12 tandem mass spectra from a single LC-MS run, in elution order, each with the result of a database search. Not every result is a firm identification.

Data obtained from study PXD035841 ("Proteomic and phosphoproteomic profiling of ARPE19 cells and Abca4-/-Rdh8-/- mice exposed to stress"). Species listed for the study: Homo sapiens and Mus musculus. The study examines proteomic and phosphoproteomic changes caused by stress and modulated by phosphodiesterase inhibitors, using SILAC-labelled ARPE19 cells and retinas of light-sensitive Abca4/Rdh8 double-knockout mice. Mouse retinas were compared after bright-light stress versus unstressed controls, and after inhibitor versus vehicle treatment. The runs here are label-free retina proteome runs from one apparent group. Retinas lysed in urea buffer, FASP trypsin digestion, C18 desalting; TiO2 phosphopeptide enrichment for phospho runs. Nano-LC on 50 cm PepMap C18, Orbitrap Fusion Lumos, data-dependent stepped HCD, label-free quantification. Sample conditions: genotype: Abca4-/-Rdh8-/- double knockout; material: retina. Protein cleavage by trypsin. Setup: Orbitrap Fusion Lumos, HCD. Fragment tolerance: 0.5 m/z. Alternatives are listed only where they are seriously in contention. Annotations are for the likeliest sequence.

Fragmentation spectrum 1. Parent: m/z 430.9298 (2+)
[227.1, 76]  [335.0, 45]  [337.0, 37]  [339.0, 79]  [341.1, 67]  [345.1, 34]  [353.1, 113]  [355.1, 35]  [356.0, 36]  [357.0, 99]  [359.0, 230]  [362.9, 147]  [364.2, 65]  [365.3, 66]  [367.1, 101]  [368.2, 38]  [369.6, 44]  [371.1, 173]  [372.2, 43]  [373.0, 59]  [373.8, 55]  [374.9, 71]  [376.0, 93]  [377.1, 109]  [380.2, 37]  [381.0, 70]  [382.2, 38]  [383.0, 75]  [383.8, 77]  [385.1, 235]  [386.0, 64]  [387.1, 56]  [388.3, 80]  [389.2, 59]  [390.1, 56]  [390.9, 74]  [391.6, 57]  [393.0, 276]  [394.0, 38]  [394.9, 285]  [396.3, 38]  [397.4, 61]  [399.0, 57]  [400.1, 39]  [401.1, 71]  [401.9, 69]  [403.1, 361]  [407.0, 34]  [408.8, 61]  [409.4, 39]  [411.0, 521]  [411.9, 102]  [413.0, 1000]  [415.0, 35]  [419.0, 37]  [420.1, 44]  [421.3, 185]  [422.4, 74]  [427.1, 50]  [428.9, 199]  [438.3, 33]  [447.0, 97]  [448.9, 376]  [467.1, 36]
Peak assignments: none made
Suggested sequence: no confident match

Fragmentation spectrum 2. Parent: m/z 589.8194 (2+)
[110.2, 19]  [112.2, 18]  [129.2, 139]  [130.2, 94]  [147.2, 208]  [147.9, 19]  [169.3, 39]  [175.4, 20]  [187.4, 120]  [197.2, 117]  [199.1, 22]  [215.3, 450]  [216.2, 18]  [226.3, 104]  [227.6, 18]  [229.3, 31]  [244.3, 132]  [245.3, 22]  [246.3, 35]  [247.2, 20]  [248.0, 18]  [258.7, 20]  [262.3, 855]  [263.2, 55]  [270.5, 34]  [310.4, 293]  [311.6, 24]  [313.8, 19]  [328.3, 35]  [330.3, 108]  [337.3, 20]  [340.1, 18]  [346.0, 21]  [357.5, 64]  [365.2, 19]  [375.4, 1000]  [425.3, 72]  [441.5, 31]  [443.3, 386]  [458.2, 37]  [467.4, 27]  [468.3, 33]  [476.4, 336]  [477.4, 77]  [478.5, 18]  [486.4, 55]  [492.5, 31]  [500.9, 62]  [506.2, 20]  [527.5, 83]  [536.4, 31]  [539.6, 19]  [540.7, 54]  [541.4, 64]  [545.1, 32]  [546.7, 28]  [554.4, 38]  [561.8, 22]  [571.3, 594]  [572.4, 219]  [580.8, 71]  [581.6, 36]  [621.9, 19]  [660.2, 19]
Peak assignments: none made
Suggested sequence: no confident match

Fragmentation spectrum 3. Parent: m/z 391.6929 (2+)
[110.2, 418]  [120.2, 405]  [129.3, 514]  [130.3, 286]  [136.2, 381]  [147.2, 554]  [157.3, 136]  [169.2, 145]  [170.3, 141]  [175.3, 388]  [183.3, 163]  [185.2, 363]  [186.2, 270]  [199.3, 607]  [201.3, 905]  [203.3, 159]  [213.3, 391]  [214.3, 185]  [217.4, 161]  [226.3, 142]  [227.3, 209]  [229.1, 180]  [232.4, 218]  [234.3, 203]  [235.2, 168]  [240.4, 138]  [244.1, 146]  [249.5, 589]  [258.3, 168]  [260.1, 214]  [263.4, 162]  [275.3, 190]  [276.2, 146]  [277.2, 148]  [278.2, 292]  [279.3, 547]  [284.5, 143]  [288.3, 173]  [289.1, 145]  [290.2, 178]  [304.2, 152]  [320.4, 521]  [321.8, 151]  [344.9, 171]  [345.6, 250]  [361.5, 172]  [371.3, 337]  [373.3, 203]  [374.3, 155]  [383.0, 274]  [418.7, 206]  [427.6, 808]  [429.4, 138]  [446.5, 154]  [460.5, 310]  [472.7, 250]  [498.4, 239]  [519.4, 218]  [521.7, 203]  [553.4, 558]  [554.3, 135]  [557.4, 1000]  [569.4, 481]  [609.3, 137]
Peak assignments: none made
Suggested sequence: unidentified

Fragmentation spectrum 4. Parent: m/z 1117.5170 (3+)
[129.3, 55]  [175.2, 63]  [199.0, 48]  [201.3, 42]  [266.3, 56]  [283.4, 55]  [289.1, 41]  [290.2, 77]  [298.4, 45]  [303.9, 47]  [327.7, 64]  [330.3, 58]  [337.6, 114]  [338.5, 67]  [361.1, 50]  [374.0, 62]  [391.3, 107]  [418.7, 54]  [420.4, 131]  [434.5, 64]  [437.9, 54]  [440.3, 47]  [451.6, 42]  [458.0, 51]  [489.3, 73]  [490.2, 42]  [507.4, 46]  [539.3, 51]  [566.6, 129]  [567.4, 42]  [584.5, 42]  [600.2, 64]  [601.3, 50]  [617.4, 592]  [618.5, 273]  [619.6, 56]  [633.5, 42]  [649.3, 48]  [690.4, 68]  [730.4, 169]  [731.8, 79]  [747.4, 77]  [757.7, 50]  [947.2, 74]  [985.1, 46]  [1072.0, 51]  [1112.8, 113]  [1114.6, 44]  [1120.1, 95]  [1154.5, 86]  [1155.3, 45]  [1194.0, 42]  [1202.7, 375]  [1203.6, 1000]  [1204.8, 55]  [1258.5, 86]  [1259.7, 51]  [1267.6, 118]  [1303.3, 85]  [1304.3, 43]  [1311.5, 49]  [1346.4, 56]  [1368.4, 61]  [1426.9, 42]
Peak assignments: 617.4: y5, 1202.7: y22^2, 618.5: y5 13C, 730.4: b6-NH3 or y6, 391.3: y3, 1258.5: y23-H2O^2, 1154.5: y21^2, 747.4: b6, 489.3: b4, 175.2: y1, 289.1: b2
Suggested sequence: KC(cam)EAEEAEPPAATQPQTSETQISHLPESER
Estimated confidence: fairly high
Molecular formula: C138H220N40O55S; Theoretical neutral mass: 3349.5368 Da; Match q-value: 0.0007

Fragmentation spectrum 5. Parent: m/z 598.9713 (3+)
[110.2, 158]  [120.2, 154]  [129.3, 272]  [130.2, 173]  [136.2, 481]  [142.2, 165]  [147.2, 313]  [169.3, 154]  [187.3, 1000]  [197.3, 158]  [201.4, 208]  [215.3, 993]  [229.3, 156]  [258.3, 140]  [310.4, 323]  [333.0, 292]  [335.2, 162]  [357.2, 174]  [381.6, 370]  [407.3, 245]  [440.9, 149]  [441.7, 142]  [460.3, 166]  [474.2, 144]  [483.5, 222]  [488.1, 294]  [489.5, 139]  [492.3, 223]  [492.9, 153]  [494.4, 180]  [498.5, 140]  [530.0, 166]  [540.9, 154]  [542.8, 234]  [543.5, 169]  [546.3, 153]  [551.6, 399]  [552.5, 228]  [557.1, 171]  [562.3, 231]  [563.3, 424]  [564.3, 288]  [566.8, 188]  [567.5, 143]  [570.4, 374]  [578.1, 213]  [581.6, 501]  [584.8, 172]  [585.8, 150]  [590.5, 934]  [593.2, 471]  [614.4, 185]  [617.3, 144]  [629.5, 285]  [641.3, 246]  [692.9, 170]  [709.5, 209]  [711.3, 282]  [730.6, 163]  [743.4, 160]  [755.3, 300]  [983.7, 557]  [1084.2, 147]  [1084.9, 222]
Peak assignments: 593.2: prec-H2O^3, 147.2: y1, 711.3: b7-H2O, 641.3: b6-NH3 or y6-H2O, 407.3: y8^2, 562.3: y5, 335.2: y3, 617.3: b12^2, 258.3: b2
Suggested sequence: EQEEAAAPRGPPQVTSK
Estimated confidence: fairly high
Molecular formula: C75H123N23O28; Theoretical neutral mass: 1793.8908 Da; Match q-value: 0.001

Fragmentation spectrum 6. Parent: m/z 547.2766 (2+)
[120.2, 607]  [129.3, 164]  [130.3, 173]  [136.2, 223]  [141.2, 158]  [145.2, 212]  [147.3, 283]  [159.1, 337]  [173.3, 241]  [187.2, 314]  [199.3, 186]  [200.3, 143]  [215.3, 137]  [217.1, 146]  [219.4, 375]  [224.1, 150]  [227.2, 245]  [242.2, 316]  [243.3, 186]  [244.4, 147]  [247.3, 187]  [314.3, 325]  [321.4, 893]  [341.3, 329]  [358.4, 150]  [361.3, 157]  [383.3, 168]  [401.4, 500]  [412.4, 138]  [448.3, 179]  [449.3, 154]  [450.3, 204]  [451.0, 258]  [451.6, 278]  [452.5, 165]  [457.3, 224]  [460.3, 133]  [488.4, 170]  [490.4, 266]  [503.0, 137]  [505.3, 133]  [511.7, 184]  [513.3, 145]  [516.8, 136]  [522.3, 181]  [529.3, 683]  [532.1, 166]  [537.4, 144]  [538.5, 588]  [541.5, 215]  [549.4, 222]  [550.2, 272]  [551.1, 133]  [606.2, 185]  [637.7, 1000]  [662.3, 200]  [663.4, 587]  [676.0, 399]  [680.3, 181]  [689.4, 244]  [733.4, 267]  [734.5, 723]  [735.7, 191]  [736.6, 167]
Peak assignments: 120.2: Imm-F, 538.5: prec-H2O^2, 159.1: a2, 341.3: b4-NH3, 187.2: b2, 147.3: y1, 733.4: b7, 490.4: y4, 457.3: b5, 736.6: y6, 361.3: y3, 358.4: b4
Suggested sequence: ADGNVFETIK
Estimated confidence: fairly high
Molecular formula: C48H76N12O17; Theoretical neutral mass: 1092.5451 Da; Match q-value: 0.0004

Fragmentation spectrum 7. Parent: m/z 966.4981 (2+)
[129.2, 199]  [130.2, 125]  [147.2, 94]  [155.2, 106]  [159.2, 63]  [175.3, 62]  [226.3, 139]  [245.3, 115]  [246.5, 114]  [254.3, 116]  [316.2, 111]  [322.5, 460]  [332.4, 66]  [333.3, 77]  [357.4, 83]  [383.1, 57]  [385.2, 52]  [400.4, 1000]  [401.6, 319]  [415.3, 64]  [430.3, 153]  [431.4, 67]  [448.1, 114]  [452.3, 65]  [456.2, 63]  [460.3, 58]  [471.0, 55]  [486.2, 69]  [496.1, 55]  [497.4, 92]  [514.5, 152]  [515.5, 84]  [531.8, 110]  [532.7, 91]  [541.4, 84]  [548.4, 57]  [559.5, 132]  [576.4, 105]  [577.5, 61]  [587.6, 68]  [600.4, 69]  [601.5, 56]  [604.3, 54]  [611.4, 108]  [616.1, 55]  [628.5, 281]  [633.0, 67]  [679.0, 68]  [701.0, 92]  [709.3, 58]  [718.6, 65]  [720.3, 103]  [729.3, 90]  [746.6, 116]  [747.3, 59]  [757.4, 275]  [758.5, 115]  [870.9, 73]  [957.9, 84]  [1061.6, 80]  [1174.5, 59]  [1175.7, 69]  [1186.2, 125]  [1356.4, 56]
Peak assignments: 400.4: y4, 628.5: y6, 757.4: y7, 129.2: y1-H2O, 430.3: b4-NH3, 514.5: y5, 746.6: b7, 758.5: y7 13C, 316.2: b3-NH3, 611.4: y6-NH3, 576.4: b5, 147.2: y1, 497.4: y5-NH3, 1061.6: b9, 333.3: b3, 718.6: a7, 159.2: Imm-W, 548.4: a5
Suggested sequence: KGFNEGLWEIENNPGVK isolated at M+1
Estimated confidence: fairly high
Next best: SATLQQQISNDLGAATSAR, very low
Molecular formula: C87H131N23O27; Theoretical neutral mass: 1929.9585 Da

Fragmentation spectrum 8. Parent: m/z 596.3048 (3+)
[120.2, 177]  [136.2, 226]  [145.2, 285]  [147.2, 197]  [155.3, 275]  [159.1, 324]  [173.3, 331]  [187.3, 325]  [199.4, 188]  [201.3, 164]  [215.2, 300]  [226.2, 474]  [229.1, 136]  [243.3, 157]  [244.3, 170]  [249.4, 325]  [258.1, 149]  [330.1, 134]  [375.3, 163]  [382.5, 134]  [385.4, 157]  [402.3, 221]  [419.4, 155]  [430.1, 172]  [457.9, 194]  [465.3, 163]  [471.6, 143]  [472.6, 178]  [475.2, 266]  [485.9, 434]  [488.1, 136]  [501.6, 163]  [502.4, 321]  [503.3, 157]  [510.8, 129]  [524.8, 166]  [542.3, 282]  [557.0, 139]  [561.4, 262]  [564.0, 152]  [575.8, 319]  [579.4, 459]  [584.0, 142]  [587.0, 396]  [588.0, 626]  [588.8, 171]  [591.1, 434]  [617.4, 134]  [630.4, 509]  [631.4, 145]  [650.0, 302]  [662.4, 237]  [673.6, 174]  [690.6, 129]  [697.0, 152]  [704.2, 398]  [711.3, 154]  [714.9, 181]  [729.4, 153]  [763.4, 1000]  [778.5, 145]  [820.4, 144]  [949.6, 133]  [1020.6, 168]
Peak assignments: 630.4: y5, 579.4: b10^2, 485.9: y8^2, 704.2: b6, 187.3: a2, 502.4: y4, 215.2: b2, 542.3: y9^2, 136.2: Imm-Y, 457.9: b8^2, 729.4: y12^2, 631.4: y5 13C, 330.1: b3
Suggested sequence: ITDPNYLPNEQDVLR
Estimated confidence: fairly high
Molecular formula: C78H123N21O27; Theoretical neutral mass: 1785.8897 Da; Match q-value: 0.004

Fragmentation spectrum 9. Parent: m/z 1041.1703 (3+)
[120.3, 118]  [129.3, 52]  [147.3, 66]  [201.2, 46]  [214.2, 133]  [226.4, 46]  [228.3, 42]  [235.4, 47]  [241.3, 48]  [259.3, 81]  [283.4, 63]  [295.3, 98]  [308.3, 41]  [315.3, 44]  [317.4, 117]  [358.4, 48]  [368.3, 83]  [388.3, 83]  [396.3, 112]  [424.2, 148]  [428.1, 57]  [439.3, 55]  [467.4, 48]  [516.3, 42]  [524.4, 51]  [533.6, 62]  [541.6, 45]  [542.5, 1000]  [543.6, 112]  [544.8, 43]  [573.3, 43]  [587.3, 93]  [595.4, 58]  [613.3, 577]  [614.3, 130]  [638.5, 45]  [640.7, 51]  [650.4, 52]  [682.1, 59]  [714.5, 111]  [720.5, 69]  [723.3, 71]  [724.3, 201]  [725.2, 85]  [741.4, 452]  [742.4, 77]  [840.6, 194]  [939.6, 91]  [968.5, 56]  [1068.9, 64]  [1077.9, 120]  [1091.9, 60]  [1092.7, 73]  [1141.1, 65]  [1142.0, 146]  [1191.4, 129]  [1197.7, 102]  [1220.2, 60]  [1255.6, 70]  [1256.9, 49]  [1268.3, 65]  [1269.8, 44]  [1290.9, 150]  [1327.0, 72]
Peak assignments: 542.5: y5, 613.3: y6, 741.4: y7, 840.6: y8, 1290.9: b23^2, 424.2: b3, 614.3: y6 13C, 1191.4: b21^2, 1077.9: y21^2, 120.3: Imm-F, 317.4: y3, 396.3: a3, 543.6: y5 13C, 1197.7: y11, 295.3: b2, 587.3: b4, 939.6: y9, 742.4: y7 13C, 147.3: y1, 1268.3: y24^2, 682.1: b11^2, 595.4: y6-H2O, 968.5: b7, 129.3: y1-H2O, 638.5: b10^2
Suggested sequence: FM(ox)EYPHFPPLSTFGGAEEEVVQAPQGIK
Estimated confidence: high
Molecular formula: C144H209N33O43S; Theoretical neutral mass: 3120.4903 Da; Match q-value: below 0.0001

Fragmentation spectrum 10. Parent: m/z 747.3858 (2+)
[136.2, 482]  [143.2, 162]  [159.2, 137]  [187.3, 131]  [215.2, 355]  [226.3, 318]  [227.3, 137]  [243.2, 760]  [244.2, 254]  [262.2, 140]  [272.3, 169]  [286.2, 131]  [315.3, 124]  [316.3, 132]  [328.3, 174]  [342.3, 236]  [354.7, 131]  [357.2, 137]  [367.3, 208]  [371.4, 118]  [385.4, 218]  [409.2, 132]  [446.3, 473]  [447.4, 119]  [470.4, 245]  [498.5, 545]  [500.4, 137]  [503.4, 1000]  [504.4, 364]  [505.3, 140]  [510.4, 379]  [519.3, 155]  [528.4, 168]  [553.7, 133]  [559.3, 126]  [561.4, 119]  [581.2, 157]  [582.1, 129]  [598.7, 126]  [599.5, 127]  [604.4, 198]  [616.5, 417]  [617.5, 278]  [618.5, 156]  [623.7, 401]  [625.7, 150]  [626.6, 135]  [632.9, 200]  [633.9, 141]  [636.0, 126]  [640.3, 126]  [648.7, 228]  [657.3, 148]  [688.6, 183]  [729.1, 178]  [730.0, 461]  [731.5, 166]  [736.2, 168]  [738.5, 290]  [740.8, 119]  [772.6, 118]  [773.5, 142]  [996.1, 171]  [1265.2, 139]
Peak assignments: 243.2: b2, 623.7: y5, 510.4: y4, 215.2: a2, 738.5: prec-H2O^2, 342.3: b3, 528.4: b4, 736.2: y6, 657.3: b5, 500.4: a4, 159.2: Imm-W, 409.2: y3
Suggested sequence: LEVWETLLTSM(ox)R
Estimated confidence: high
Molecular formula: C66H108N16O21S; Theoretical neutral mass: 1492.7596 Da; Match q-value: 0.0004

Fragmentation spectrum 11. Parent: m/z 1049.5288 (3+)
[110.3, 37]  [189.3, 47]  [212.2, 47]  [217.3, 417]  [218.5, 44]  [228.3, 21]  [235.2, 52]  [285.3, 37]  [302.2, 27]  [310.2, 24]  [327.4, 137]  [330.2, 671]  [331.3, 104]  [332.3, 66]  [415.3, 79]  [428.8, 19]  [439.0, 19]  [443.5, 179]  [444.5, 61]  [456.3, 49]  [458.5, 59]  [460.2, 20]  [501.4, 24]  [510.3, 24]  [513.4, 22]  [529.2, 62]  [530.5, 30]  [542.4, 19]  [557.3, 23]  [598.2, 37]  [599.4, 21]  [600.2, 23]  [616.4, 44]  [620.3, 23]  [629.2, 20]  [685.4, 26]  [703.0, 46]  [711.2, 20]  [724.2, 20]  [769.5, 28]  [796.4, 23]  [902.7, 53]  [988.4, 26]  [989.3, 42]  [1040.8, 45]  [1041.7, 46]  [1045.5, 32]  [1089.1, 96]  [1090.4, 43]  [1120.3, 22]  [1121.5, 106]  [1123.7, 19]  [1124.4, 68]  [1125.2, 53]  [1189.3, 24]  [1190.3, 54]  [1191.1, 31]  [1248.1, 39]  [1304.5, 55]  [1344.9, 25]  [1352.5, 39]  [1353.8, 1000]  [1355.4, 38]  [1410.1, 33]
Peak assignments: 330.2: b3, 217.3: b2, 443.5: b4, 1124.4: y22^2, 444.5: b4 13C, 1304.5: y25^2, 456.3: y4, 189.3: a2, 703.0: y13^2, 110.3: Imm-H, 769.5: b7, 685.4: y6, 557.3: y5
Suggested sequence: SELLPNDMASLGTTALQFHPAGPLQTPSPR
Estimated confidence: fairly high
Molecular formula: C138H220N38O44S; Theoretical neutral mass: 3145.5866 Da; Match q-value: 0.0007

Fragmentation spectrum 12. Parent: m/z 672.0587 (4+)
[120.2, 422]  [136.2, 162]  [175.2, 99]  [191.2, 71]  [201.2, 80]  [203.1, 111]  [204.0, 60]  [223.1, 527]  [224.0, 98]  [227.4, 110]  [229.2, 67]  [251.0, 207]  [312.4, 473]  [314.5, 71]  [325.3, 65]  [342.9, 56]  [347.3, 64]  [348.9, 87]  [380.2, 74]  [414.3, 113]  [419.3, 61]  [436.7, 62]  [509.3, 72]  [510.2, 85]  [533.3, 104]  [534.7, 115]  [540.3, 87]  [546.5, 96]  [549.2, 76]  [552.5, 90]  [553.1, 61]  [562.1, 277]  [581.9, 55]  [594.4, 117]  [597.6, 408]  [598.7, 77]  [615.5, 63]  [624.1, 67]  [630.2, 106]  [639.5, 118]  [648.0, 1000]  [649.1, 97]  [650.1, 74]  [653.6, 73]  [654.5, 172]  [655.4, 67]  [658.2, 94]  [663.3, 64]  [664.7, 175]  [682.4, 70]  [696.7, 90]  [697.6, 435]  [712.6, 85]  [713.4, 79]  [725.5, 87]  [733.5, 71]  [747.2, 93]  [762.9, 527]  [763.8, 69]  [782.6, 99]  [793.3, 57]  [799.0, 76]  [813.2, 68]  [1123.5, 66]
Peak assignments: 648.0: y11^2, 223.1: a2, 762.9: y13^2, 312.4: y2, 697.6: y12^2, 120.2: Imm-F, 597.6: y10^2, 562.1: y9^2, 251.0: b2, 136.2: Imm-Y, 414.3: b3, 630.2: b5, 533.3: y8^2, 782.6: b14^2, 175.2: y1, 747.2: b13^2, 696.7: b12^2, 540.3: y4, 725.5: b6-H2O
Suggested sequence: SYYTDLEAFAMVTAGLC(cam)HDIDHR
Estimated confidence: high
Molecular formula: C117H173N31O38S2; Theoretical neutral mass: 2684.1999 Da; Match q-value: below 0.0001